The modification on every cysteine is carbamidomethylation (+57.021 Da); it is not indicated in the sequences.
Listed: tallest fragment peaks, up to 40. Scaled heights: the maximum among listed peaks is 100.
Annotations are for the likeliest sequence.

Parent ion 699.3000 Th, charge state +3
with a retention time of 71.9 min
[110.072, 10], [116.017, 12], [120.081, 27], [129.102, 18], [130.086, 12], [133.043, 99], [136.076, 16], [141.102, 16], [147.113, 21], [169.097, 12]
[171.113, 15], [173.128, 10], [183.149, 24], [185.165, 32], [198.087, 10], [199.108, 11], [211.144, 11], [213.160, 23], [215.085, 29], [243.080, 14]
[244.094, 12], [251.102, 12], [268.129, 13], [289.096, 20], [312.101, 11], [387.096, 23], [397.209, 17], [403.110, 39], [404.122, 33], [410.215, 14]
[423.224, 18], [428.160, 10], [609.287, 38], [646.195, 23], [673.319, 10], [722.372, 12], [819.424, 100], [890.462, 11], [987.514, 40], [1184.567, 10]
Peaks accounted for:
| m/z | ion |
|---|---|
| 147.113 | y1 +K |
| 423.224 | y3 +FE |
| 609.287 | y5 +GE |
| 722.372 | y6 +I |
| 819.424 | y7 +P |
| 410.215 | y7++ |
| 890.462 | y8 +A |
| 987.514 | y9 +P |
| 129.102 | y1-H2O |
| 130.086 | y1-NH3 |
| 646.195 | b5-NH3 |
| 133.043 | a1 |
| 141.102 | internal PA-CO |
| 169.097 | internal PA |
| 171.113 | internal IG |
| 183.149 | internal PI-CO |
| 199.108 | internal PT |
| 211.144 | internal PI |
| 244.094 | internal QD |
| 289.096 | internal CQ |
| 397.209 | internal PIGE |
| 404.122 | internal CQD |
| 673.319 | internal PIGEFE |
| 120.081 | imm(F) |
Leading candidate: CVCQDPTSCPAPIGEFEK as its M+1 isotope - 65% / CVCQ(deam)DPTSCPAPIGEFEK - 25%
Source protein: SPARC (SPARC, P09486)
Position in protein: 93-110
Species: Homo sapiens
Precursor neutral mass: 2094.878 Da (M+1 peak)

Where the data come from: Source organism: Homo sapiens. Fragmented by HCD.